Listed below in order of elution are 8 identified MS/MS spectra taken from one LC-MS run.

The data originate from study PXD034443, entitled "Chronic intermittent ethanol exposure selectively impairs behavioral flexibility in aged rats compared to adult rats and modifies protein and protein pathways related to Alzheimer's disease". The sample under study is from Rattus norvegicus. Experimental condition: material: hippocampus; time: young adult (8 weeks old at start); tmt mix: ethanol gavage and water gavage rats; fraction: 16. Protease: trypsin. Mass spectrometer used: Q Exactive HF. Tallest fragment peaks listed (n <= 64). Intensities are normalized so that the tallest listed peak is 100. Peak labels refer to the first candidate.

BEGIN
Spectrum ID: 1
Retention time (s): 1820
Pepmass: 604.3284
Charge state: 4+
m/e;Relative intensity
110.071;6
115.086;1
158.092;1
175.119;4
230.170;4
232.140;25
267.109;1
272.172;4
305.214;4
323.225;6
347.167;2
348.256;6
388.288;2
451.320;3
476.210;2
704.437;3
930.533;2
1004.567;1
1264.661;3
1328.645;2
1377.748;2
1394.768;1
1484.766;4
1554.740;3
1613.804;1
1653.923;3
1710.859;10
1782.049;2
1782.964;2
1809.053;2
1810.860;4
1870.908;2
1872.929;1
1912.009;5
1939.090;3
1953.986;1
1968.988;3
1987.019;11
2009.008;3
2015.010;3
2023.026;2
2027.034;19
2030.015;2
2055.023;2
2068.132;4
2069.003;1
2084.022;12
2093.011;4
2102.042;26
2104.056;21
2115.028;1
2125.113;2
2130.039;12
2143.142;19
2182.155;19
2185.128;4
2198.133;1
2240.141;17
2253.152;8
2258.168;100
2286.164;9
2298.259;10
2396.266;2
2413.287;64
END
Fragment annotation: 175.12: y1 | 232.14: y2 | 347.17: y3 | 476.21: y4 | 1484.77: y10 | 1613.80: y11 | 1710.86: y12 | 704.44: b3 | 930.53: b5 | 1264.66: b8 | 1377.75: b9 | 1939.09: b11 | 2068.13: b12 | 158.09: y1-NH3 | 305.21: whole tag
Proposed peptide: DK[+304.2071]RPEGYNLK[+304.2071]EEDGR
P(correct): 0.99

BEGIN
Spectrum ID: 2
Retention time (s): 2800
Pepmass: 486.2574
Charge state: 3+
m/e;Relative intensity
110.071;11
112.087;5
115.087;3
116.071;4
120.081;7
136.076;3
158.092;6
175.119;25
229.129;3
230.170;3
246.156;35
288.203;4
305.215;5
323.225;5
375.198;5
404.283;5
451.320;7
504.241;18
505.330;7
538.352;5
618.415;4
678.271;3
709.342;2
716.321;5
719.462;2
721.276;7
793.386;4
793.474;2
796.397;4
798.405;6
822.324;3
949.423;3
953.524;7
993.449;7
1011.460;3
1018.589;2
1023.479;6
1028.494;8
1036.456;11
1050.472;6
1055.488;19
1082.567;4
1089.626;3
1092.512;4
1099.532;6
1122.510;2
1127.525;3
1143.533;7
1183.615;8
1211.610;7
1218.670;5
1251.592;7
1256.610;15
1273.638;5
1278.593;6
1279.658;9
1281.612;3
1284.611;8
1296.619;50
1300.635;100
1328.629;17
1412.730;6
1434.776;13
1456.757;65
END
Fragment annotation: 175.12: y1 | 246.16: y2 | 375.20: y3 | 504.24: y4 | 404.28: b1 | 505.33: b2 | 618.42: b3 | 719.46: b4 | 953.52: b6 | 1082.57: b7 | 1211.61: b8 | 158.09: y1-NH3 | 229.13: y2-NH3 | 721.28: y6-NH3 | 822.32: y7-NH3 | 1036.46: y9-NH3 | 1183.62: a8 | 1456.76: precursor | 112.09: R-NH3 immonium | 305.22: whole tag
Proposed peptide: [+304.2071]-VTLTPDEEAR, carrying a sodium ion in place of a proton (+21.982 Da) at an undetermined site
P(correct): 0.90

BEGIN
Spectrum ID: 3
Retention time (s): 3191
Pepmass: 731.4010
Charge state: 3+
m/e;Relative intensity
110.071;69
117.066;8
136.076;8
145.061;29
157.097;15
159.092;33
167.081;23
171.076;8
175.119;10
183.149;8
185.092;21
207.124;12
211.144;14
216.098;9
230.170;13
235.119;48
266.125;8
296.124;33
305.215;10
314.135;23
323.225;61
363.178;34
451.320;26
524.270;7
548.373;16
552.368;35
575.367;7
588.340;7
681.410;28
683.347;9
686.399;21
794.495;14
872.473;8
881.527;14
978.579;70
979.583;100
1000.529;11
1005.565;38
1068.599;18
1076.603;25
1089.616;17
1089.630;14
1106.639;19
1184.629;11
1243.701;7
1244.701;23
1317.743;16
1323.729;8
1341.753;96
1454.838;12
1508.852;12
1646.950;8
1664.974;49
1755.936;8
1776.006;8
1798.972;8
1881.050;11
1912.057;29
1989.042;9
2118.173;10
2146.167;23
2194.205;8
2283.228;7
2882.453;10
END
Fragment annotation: 451.32: y1 | 552.37: y2 | 681.41: y3 | 794.50: y4 | 881.53: y5 | 978.58: y6 | 1106.64: y7 | 1243.70: y8 | 145.06: b2 | 216.10: b3 | 1089.62: y7-NH3 | 1323.73: y9-NH3 | 1646.95: y12-NH3 | 117.07: a2 | 296.12: PSE-H2O internal | 314.14: PSE internal | 363.18: PHQ internal | 524.27: PSEPL internal | 686.40: PLLPHQ internal | 110.07: H immonium | 305.22: whole tag
Proposed peptide: SGAPSEPLLPHQPSLETK[+304.2071]
P(correct): 0.99

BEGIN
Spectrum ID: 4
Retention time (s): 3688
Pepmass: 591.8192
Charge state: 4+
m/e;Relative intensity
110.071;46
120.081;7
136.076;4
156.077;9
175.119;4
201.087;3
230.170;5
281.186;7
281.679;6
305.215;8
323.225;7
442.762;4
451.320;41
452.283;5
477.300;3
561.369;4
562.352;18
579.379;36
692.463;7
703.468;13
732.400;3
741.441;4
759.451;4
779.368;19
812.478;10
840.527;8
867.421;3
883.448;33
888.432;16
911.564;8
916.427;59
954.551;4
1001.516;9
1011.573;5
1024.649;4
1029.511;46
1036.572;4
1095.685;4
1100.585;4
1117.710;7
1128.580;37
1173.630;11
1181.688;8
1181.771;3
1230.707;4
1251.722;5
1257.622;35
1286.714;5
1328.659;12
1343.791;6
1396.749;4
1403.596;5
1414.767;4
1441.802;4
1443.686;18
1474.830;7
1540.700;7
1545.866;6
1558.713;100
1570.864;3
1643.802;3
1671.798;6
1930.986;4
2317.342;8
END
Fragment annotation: 451.32: y1 | 579.38: y2 | 692.46: y3 | 779.37: b4 | 916.43: b5 | 1029.51: b6 | 1128.58: b7 | 1257.62: b8 | 1328.66: b9 | 1443.69: b10 | 1558.71: b11 | 1671.80: b12 | 561.37: y2-H2O | 562.35: y2-NH3 | 281.68: y2-NH3^2+ | 1540.70: b11-H2O | 888.43: a5 | 1001.52: a6 | 1100.59: a7 | 1643.80: a12 | 201.09: EA internal | 110.07: H immonium | 305.22: whole tag
Proposed peptide: [+304.2071]-EC[+57.0215]GQHLVEADDLLQK[+304.2071] selected as M+1
P(correct): 0.99

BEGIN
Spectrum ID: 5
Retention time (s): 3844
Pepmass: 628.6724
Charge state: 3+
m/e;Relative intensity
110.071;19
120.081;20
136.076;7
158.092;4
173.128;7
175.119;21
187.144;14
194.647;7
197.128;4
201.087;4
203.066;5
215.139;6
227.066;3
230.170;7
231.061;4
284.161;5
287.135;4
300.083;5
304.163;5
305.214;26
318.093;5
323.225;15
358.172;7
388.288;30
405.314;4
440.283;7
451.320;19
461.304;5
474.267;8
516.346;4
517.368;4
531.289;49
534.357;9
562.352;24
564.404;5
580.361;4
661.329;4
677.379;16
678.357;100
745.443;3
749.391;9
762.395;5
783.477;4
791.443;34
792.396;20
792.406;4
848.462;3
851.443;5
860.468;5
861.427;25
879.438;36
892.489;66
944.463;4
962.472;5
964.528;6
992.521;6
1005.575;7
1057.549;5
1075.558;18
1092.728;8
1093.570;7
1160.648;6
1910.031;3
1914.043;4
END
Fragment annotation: 175.12: y1 | 304.16: y2 | 474.27: y4 | 531.29: y5 | 678.36: y6 | 791.44: y7 | 892.49: y8 | 1005.58: y9 | 562.35: b2 | 677.38: b3 | 792.41: b4 | 879.44: b5 | 992.52: b6 | 1093.57: b7 | 158.09: y1-NH3 | 287.14: y2-NH3 | 358.17: y3-NH3 | 661.33: y6-NH3 | 861.43: b5-H2O | 1075.56: b7-H2O | 405.31: a1 | 534.36: a2 | 851.44: a5 | 964.53: a6 | 187.14: LT-CO internal | 197.13: LT-H2O internal | 201.09: AE internal | 203.07: DS internal | 215.14: LT internal | 231.06: DD internal | 300.08: DDS-H2O internal | 318.09: DDS internal | 120.08: F immonium | 305.21: whole tag
Proposed peptide: K[+304.2071]EDDSLTIFGVAER
P(correct): 0.99

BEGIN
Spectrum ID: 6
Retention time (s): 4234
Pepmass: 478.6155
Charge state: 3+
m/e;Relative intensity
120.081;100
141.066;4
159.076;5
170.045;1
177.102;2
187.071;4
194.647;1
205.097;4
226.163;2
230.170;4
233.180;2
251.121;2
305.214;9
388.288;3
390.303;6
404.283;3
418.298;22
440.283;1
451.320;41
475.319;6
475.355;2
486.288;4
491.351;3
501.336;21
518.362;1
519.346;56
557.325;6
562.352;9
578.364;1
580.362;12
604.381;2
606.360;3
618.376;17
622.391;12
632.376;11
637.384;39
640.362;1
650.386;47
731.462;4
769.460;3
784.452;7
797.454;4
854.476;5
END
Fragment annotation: 451.32: y1 | 226.16: y1^2+ | 580.36: y2 | 637.38: y3 | 784.45: y4 | 418.30: b1 | 519.35: b2 | 650.39: b3 | 797.45: b4 | 854.48: b5 | 562.35: y2-H2O | 501.34: b2-H2O | 632.38: b3-H2O | 390.30: a1 | 491.35: a2 | 622.39: a3 | 769.46: a4 | 159.08: GE-CO internal | 177.10: FG-CO internal | 187.07: GE internal | 205.10: FG internal | 120.08: F immonium | 305.21: whole tag
Proposed peptide: [+304.2071]-LTMFGEK[+304.2071]
P(correct): 0.99

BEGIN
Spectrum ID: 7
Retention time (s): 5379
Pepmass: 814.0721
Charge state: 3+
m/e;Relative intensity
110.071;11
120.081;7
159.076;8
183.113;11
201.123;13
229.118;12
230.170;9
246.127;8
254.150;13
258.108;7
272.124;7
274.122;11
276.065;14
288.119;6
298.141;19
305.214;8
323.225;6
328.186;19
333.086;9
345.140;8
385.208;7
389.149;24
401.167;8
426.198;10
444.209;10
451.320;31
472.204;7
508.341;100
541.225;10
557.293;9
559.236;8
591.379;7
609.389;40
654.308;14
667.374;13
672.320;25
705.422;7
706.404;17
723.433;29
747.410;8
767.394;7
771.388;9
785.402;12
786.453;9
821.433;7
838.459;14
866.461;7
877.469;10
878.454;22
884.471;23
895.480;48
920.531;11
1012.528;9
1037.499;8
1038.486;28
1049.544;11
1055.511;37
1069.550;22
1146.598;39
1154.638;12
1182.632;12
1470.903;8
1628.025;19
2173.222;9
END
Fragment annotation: 451.32: y1 | 508.34: y2 | 609.39: y3 | 723.43: y4 | 838.46: y5 | 895.48: y6 | 1055.51: y7 | 201.12: b2 | 557.29: b6 | 672.32: b7 | 785.40: b8 | 884.47: b9 | 591.38: y3-H2O | 705.42: y4-H2O | 706.40: y4-NH3 | 821.43: y5-NH3 | 877.47: y6-H2O | 878.45: y6-NH3 | 1037.50: y7-H2O | 1038.49: y7-NH3 | 183.11: b2-H2O | 254.15: b3-H2O | 654.31: b7-H2O | 767.39: b8-H2O | 866.46: b9-H2O | 159.08: SA internal | 229.12: DI internal | 246.13: C[+57.0215]L-CO internal | 258.11: AEG internal | 272.12: GVD internal | 274.12: C[+57.0215]L internal | 276.07: DC[+57.0215] internal | 288.12: SAE internal | 328.19: VDI internal | 333.09: C[+57.0215]GD internal | 345.14: SAEG internal | 385.21: GVDI internal | 389.15: LDC[+57.0215] internal | 401.17: EGVD internal | 305.21: whole tag
Proposed peptide: ISAEGVDIVLDC[+57.0215]LC[+57.0215]GDNTGK[+304.2071]
P(correct): 0.99

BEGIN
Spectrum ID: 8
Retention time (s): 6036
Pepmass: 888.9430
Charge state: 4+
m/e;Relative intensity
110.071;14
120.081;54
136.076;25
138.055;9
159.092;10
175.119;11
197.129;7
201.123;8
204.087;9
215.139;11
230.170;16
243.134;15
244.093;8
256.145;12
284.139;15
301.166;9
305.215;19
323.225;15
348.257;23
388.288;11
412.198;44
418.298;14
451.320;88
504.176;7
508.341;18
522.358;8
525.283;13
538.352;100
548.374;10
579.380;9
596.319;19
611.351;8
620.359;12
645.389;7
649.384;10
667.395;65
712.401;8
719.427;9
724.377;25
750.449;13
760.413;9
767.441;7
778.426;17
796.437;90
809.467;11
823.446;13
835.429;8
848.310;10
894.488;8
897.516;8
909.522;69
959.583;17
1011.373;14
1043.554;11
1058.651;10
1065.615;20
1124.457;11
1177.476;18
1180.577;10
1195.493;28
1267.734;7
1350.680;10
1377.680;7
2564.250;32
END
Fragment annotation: 451.32: y1 | 538.35: y2 | 667.40: y3 | 796.44: y4 | 909.52: y5 | 1065.62: y7 | 504.18: b4 | 848.31: b8 | 1011.37: b9 | 1124.46: b10 | 1195.49: b11 | 649.38: y3-H2O | 778.43: y4-H2O | 724.38: y12-NH3^2+ | 1177.48: b11-H2O | 215.14: IE-CO internal | 243.13: IE internal | 244.09: NE internal | 256.15: PW-CO internal | 284.14: PW internal | 412.20: PWQ internal | 525.28: PWQL internal | 596.32: PWQLA internal | 136.08: Y immonium | 159.09: W immonium | 305.22: whole tag
Proposed peptide: MNEETGADYLAPWQLAQVADGGGLGVIEESK[+304.2071]
P(correct): 0.90